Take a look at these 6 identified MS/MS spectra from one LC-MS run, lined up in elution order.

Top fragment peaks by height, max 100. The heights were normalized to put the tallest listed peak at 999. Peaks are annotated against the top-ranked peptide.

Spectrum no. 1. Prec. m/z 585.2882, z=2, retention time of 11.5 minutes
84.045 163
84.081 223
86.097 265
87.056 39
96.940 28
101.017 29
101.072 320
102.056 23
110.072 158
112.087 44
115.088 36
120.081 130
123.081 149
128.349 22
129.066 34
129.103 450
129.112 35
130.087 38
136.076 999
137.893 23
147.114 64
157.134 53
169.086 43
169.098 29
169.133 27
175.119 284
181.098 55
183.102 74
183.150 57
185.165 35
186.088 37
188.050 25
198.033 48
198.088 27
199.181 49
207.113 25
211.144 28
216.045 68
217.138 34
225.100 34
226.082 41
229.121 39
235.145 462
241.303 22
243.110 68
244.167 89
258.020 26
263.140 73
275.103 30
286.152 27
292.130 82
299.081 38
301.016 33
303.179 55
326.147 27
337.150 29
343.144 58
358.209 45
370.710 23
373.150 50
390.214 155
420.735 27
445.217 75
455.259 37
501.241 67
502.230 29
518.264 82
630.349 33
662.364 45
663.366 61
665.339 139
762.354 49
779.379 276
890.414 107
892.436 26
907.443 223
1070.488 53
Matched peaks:
imm. Q-NH3 84.045
imm. N 87.056
imm. Q 101.072
imm. R-NH3 112.087
imm. F 120.081
imm. Y 136.076
y1 175.119
a2 235.145
int QN 243.110
b2 263.140
y2-NH3 286.152
int YQ 292.130
y2 303.179
y3 390.214
y7-H2O++ 445.217
y4-NH3 501.241
y4 518.264
y5 665.339
b6-H2O 762.354
y6 779.379
y7-NH3 890.414
y7 907.443
y8 1070.488
What it could be:
1. VYQNFQSQR (99%)
Chemical formula: C51H76N16O16
Monoisotopic mass: 1168.5625 Da
Bond coverage: 8 of 8
Taxon: Nitrospira moscoviensis

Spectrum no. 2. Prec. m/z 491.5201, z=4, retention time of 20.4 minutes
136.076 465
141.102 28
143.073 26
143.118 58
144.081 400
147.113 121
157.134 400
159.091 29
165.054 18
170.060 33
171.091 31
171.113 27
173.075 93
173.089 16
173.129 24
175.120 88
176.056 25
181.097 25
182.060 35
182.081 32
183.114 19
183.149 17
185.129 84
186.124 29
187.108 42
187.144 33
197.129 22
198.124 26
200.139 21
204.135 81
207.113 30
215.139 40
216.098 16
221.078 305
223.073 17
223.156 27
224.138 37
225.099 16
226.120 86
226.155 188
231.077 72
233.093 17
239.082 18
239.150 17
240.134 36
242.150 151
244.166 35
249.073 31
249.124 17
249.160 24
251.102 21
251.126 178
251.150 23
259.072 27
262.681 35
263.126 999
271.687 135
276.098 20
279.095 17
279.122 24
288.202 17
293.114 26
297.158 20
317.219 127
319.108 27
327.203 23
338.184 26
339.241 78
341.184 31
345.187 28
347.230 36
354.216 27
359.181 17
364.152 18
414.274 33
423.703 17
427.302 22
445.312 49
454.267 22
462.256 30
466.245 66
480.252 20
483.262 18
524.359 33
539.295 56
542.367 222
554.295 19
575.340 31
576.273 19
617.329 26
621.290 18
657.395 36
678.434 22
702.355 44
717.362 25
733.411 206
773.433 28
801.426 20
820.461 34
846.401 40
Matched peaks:
imm. Y 136.076
y1 147.113
a2 157.134
b2 185.129
y2-H2O 186.124
y2-NH3 187.108
y2 204.135
y5++ 271.687
y3 317.219
int PKI 339.241
int DPK 341.184
int PQK 354.216
int EAY 364.152
y4-H2O 427.302
y4 445.312
int DPKI 454.267
y5 542.367
int PQKEA 554.295
y6 657.395
int PQKEAY 717.362
y7 820.461
What it could be:
1. AIPQKEAYELYDPKIGK (99%)
Chemical formula: C91H143N21O27
Monoisotopic mass: 1962.0462 Da
Bond coverage: 8 of 16
Taxon: Nitrospira moscoviensis

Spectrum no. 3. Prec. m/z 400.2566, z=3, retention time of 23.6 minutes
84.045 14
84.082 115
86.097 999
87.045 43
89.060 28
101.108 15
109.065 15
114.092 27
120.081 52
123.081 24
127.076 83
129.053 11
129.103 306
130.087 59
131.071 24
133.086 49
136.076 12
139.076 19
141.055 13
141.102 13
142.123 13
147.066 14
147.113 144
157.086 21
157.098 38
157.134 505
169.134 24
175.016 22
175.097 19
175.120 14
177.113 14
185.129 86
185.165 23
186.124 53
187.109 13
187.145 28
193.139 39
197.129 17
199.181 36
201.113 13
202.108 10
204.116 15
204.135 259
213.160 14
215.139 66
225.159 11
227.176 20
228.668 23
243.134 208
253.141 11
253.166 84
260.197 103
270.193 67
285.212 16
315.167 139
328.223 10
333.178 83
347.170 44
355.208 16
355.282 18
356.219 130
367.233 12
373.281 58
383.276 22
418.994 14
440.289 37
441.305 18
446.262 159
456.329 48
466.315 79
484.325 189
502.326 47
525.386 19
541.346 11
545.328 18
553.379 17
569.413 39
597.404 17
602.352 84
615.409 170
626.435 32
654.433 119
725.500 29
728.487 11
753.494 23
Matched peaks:
imm. E-H2O 84.045
imm. K-NH3 84.082
imm. L/I 86.097
imm. K 101.108
y1-H2O 129.103
y1-NH3 130.087
y1 147.113
int GV 157.098
int VL-CO 185.165
y2-H2O 186.124
y2-NH3 187.109
int IT-CO 187.145
int IT-H2O 197.129
y2 204.135
int VL 213.160
int IT 215.139
int LE 243.134
b2-NH3 253.166
b2 270.193
y3-H2O 315.167
int ITI 328.223
y3 333.178
a3 355.282
b3 383.276
y4 446.262
a4 456.329
b4-H2O 466.315
b4 484.325
y5 545.328
a5 569.413
b5 597.404
y6 602.352
a6 626.435
b6 654.433
a7 725.500
b7 753.494
What it could be:
1. IRITIGVLEGK (99%)
Chemical formula: C54H99N15O15
Monoisotopic mass: 1197.7445 Da
Bond coverage: 9 of 10
Taxon: Nitrospira moscoviensis

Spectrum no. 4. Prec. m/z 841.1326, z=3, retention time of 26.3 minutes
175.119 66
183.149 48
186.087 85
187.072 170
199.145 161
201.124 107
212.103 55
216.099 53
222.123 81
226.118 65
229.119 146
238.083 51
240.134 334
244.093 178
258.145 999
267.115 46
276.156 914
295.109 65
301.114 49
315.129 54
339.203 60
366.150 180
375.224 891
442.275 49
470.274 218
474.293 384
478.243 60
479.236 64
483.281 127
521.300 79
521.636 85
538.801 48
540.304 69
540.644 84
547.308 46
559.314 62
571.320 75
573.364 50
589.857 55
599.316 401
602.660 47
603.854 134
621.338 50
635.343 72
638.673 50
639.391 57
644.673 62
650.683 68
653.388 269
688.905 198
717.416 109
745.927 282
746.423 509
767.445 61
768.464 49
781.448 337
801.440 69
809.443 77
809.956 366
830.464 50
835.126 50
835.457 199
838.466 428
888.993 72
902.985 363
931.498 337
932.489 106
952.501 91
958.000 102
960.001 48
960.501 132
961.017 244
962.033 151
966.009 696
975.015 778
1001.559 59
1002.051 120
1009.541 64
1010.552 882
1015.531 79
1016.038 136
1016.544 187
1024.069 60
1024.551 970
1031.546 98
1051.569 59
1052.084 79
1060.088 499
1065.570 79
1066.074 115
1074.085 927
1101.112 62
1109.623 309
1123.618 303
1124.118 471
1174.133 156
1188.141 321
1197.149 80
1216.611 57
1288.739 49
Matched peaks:
int AN 186.087
int GE 187.072
int VV 199.145
int VE-CO 201.124
int VE 229.119
int GGE 244.093
y2-H2O 258.145
y2 276.156
int GGEG 301.114
int AGGE 315.129
y3 375.224
a4 442.275
b4 470.274
y4 474.293
b8++ 483.281
b9-NH3++ 538.801
b9++ 547.308
a5 571.320
y5 573.364
b5 599.316
b10++ 603.854
b11++ 653.388
b12++ 688.905
y7 717.416
b13++ 745.927
b13++ isotope 746.423
b14++ 781.448
b15-NH3++ 801.440
b15++ 809.956
parent-H2O+++ 835.126
parent-NH3+++ 835.457
b16++ 838.466
b17++ 902.985
b18++ 931.498
y10 960.501
y19++ 962.033
b19-H2O++ 966.009
b19++ 975.015
b20-NH3++ 1016.038
b20-NH3++ isotope 1016.544
b20++ 1024.551
y11 1031.546
b21-NH3++ 1065.570
b21-NH3++ isotope 1066.074
b21++ 1074.085
b22++ 1123.618
b22++ isotope 1124.118
y23-H2O++ 1174.133
b23++ 1188.141
y13 1216.611
b11-NH3 1288.739
What it could be:
1. RALEEPIRQIVANAGGEGSVVVEK (99%)
Chemical formula: C108H185N33O36
Monoisotopic mass: 2520.3660 Da
Bond coverage: 18 of 23
Taxon: Nitrospira moscoviensis

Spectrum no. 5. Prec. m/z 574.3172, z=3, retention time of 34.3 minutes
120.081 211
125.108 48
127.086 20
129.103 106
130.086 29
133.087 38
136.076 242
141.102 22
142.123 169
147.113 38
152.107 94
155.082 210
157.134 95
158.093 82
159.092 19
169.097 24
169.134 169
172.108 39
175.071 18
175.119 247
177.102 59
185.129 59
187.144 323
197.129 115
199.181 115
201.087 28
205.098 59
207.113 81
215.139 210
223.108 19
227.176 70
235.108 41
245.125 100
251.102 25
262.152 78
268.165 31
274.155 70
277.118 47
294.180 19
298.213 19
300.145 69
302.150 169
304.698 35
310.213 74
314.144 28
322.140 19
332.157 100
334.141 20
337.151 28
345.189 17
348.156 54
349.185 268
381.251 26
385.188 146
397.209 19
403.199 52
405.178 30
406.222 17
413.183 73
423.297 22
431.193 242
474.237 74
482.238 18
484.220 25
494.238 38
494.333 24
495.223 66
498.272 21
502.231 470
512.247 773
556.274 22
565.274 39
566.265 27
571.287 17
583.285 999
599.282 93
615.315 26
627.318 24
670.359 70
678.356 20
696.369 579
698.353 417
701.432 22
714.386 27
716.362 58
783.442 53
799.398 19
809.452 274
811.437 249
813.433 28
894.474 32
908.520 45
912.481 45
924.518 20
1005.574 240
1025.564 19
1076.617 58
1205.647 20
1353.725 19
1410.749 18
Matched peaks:
imm. F 120.081
int PG-CO 127.086
imm. Y 136.076
int AP-CO 141.102
int PG 155.082
int LA-CO 157.134
y1-NH3 158.093
int AP 169.097
int SS 175.071
y1 175.119
int GF-CO 177.102
int LA 185.129
a2 187.144
b2-H2O 197.129
int LL-CO 199.181
int EA 201.087
int GF 205.098
int AY-CO 207.113
b2 215.139
int YS-CO 223.108
int LL 227.176
int AY 235.108
y2-NH3 245.125
int YS 251.102
y2 262.152
int APV 268.165
int FE 277.118
b3-H2O 294.180
int LLA 298.213
int PGF 302.150
int PVL 310.213
int AYS 322.140
y3-NH3 332.157
int GFE 334.141
int FEA 348.156
y3 349.185
int APVL 381.251
int EAPV 397.209
int TPGF 403.199
int GFEA 405.178
int PVLL 423.297
int PGFE 431.193
y4-H2O 494.238
int PVLLA 494.333
y4-NH3 495.223
b5-H2O 498.272
int PGFEA 502.231
y4 512.247
y5-H2O 565.274
y5 583.285
int PGFEAP 599.282
b6-H2O 627.318
y6-H2O 678.356
y6 696.369
b7-H2O 698.353
b7 716.362
y7 809.452
b9-H2O 894.474
y8 908.520
b9 912.481
y9 1005.574
b10 1025.564
y10 1076.617
y11 1205.647
What it could be:
1. LTPGFEAPVLLAYSSR (99%)
Chemical formula: C80H125N19O23
Monoisotopic mass: 1719.9196 Da
Bond coverage: 12 of 15
Taxon: Nitrospira moscoviensis

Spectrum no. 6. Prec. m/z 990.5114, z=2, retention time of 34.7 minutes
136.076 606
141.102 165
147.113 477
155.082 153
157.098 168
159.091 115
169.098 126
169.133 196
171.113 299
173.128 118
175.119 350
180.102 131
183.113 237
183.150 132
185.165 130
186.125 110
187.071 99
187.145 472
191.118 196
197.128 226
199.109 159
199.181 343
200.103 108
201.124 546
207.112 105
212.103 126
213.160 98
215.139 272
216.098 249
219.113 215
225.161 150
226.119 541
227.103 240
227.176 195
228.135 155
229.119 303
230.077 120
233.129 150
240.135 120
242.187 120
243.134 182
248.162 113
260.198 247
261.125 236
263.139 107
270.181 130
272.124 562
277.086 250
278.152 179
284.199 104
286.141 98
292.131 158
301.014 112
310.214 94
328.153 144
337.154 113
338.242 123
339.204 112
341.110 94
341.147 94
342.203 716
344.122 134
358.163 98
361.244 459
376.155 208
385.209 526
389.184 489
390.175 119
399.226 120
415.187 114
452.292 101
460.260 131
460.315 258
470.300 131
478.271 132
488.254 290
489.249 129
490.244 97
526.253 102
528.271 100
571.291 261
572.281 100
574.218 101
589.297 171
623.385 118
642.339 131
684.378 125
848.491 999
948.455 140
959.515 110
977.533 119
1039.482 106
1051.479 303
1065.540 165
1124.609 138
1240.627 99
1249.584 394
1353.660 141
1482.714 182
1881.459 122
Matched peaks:
imm. Y 136.076
y1 147.113
b2 171.113
a3 242.187
y2 260.198
b3 270.181
int GVD 272.124
int DLE 358.163
y3 361.244
b4 385.209
int PQY 389.184
y4 460.315
int PQYV 488.254
int PQYVT 589.297
y5 623.385
y7 848.491
y8-H2O 959.515
y8 977.533
y9 1124.609
y11 1353.660
y12 1482.714
What it could be:
1. LGVDLENDFEPQYVTIK (90%)
Chemical formula: C90H138N20O30
Monoisotopic mass: 1978.9888 Da
Bond coverage: 13 of 16
Taxon: Nitrospira moscoviensis
Probable co-eluting peptide: LLDIM[+15.9949]EPTPETMDSLMK [z=2] - b2 227.176, y2 278.152, b3 342.203, y4 478.271, y9 1051.479, y11 1249.584

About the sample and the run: Sample species: Nitrospira moscoviensis. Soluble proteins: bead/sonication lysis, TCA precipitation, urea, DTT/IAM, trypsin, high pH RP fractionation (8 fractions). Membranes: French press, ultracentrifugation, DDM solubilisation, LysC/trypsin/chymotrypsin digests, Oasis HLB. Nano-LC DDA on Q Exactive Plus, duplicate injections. Recorded for this sample: strain: M-1; genome: NZ_CP011801.1; material: cells; medium: NOB mineral salts medium with nitrite; setting: membrane bioreactor, steady state; extract: membrane protein fraction (DDM solubilised). Digested with trypsin.